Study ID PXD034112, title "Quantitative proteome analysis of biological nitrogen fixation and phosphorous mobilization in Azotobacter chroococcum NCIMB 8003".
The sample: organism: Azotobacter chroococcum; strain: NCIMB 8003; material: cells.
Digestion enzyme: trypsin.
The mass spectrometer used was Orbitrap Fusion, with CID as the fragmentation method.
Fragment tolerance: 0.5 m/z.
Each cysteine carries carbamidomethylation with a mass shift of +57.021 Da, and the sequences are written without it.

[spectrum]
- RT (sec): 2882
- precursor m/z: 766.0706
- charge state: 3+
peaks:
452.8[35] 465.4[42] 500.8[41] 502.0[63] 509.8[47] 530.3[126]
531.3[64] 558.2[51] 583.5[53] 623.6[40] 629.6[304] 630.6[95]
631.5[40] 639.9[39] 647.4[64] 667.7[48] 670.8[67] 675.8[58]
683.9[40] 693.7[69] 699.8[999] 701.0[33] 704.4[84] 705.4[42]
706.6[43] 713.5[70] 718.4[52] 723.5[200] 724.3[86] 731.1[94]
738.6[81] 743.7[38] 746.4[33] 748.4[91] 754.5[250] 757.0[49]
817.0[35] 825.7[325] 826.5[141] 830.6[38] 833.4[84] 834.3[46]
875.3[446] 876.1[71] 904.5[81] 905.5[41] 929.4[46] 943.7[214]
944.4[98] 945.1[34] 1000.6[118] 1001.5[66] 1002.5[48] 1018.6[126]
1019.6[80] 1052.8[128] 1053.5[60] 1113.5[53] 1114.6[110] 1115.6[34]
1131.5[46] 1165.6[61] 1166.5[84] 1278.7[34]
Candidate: EAPLHVSNVAIFNAETNKADR
Assignment confidence: 99%
Elemental formula: C99H158N30O33
Calculated mass: 2295.1608 Da
Share of listed intensity explained: 56%
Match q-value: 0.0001
Stretches of unproven order: E1-A2, P3-L4, S7-I11, F12-N13, T16-R21
Ion assignments: y8++ at 452.8; b5-H2O at 530.3; y17+++ at 629.6; b6 at 647.4; y19+++ at 699.8; y6 at 704.4; y6 iso1 at 705.4; b14-H2O++ or y20+++ at 723.5; y15++ at 825.7; y7 at 833.4; y7 iso1 at 834.3; y16++ at 875.3; y8 at 904.5; y8 iso1 at 905.5; y17++ at 943.7; y9 or b10 at 1018.6; b20-H2O++ at 1052.8; b11-NH3 at 1114.6; b11-NH3 iso1 at 1115.6; y10 at 1165.6